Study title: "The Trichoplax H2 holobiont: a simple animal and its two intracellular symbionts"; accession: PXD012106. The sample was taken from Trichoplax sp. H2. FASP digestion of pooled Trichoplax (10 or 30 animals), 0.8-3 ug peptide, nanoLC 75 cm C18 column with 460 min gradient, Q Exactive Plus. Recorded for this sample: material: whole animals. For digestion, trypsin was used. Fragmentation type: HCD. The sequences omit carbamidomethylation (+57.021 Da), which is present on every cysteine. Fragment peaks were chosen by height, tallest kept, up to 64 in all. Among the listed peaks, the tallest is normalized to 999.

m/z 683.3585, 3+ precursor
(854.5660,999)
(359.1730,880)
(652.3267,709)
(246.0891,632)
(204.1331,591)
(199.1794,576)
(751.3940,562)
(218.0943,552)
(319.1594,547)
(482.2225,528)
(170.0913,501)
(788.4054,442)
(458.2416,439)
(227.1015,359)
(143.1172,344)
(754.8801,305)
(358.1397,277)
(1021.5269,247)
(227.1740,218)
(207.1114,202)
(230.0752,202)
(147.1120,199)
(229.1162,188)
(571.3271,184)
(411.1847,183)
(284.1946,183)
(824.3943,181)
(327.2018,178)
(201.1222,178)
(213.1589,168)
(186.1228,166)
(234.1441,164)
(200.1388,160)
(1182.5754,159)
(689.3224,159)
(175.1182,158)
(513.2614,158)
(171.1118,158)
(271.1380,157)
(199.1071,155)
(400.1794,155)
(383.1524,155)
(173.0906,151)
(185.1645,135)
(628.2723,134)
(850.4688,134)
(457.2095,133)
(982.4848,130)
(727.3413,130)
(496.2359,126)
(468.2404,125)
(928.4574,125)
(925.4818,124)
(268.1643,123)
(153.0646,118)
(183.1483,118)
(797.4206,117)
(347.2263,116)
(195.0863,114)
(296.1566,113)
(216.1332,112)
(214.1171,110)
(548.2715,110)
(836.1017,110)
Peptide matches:
* NMIVLPEMVGNVVGIYN(+0.98)GK, 0.99
Mods: deamidation on N17; Chemical formula: C91H150N22O27S2; Calculated mass: 2047.0482 Da; Cleavages seen: 14 of 18; Measured neutral mass: 2047.054 Da; Stretches of unproven order: N1-M2, P6-E7, G10-N11, G14-I15
What each peak is: {"147.1120": "y1", "186.1228": "y2-H2O", "204.1331": "y2", "218.0943": "a2", "246.0891": "b2", "271.1380": "internal VGN", "319.1594": "y3", "358.1397": "internal PEM", "359.1730": "b3", "457.2095": "internal PEMV", "458.2416": "b4", "482.2225": "y4", "571.3271": "b5", "628.2723": "internal PEMVGN", "652.3267": "y6", "751.3940": "y7", "797.4206": "b7", "850.4688": "y8", "928.4574": "b8", "1021.5269": "y10"}